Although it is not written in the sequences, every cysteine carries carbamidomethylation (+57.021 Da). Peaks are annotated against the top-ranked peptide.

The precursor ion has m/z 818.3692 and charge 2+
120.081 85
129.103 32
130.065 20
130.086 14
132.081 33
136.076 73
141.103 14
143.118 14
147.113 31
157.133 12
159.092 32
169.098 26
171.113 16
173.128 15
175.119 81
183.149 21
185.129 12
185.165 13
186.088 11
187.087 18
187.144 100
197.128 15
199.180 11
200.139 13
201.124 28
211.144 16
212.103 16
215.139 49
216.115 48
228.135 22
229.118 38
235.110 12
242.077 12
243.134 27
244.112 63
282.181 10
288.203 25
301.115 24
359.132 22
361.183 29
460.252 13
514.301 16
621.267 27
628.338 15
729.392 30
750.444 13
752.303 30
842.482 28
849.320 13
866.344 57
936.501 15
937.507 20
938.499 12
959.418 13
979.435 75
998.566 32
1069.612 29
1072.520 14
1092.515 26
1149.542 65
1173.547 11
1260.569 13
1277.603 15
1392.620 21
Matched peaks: nothing assigned
Candidate: unidentified

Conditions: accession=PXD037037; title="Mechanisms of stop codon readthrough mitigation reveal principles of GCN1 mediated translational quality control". Species listed for the study: Caenorhabditis elegans and Homo sapiens. For digestion, trypsin was used. The fragmentation method was HCD, and the measurements were made on Q Exactive HF.